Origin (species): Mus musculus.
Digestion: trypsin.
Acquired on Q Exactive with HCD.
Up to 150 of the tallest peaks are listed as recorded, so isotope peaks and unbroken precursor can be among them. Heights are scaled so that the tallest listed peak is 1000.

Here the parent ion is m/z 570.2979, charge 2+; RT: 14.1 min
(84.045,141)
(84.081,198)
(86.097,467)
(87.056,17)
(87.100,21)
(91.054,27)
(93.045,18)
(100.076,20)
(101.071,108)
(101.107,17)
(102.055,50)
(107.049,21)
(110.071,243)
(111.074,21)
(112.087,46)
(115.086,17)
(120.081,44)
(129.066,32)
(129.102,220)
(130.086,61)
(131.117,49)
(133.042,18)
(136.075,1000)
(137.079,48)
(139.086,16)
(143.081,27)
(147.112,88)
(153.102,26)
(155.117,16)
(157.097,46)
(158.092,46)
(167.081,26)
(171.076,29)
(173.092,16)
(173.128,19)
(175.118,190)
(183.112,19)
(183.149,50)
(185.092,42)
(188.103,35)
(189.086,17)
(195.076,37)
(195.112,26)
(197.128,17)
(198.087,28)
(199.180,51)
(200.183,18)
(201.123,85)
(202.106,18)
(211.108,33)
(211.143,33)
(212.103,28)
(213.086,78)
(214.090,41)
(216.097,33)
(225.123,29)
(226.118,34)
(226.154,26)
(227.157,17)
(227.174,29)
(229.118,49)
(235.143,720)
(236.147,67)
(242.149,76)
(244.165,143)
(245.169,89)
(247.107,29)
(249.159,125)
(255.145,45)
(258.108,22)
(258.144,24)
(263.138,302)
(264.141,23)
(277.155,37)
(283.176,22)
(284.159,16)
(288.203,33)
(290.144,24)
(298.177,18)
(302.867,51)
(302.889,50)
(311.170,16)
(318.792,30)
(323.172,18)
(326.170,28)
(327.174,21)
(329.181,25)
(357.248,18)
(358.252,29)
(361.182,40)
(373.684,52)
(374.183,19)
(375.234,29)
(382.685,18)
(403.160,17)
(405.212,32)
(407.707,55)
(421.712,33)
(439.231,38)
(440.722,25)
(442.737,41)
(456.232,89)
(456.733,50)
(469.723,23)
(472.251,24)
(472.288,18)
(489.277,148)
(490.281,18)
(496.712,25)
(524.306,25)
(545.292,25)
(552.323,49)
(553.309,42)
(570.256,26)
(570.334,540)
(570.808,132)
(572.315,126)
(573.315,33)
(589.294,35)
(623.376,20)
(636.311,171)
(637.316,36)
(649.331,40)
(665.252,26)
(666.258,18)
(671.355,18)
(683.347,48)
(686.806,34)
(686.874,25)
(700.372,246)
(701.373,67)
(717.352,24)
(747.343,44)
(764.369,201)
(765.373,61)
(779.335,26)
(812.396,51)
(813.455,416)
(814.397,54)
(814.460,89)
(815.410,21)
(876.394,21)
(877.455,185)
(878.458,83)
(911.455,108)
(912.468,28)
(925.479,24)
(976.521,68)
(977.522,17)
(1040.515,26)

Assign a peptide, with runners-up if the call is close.
VYLQM[Oxidation]NSLR - 0.99

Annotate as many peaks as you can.
- y1, 175.118
- y2, 288.203
- y3, 375.234
- y4, 489.277
- y5, 636.311
- y6, 764.369
- y6²⁺, 382.685
- y7, 877.455
- y7²⁺, 439.231
- y8, 1040.515
- b2, 263.138
- y1-NH3, 158.092
- y4-NH3, 472.251
- y5-CH4SO, 572.315
- y6-CH4SO, 700.372
- y6-H2O²⁺, 373.684
- y7-CH4SO, 813.455
- y8-CH4SO, 976.521
- b6-H2O, 747.343
- a2, 235.143
- SL-CO internal, 173.128
- SL-H2O internal, 183.112
- SL internal, 201.123
- LQ internal, 242.149
- YL-CO internal, 249.159
- YL internal, 277.155
- YLQ internal, 405.212
- imm Q-NH3, 84.045
- imm L/I, 86.097
- imm N, 87.056
- imm Q, 101.071
- imm R-NH3, 112.087
- imm Y, 136.075
- imm L/I iso1, 87.100
- imm Y iso1, 137.079
- a2 iso1, 236.147
- b2 iso1, 264.141
- y6-H2O²⁺ iso1, 374.183
- y4 iso1, 490.281
- y5-CH4SO iso1, 573.315
- y5 iso1, 637.316
- y6-CH4SO iso1, 701.373
- y6 iso1, 765.373
- y7-CH4SO iso1, 814.460
- y7 iso1, 878.458
- y8-CH4SO iso1, 977.522

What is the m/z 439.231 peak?
m/z 439.231 is due to y7²⁺, that is, the last 7 residues (LQMNSLR), charge 2+.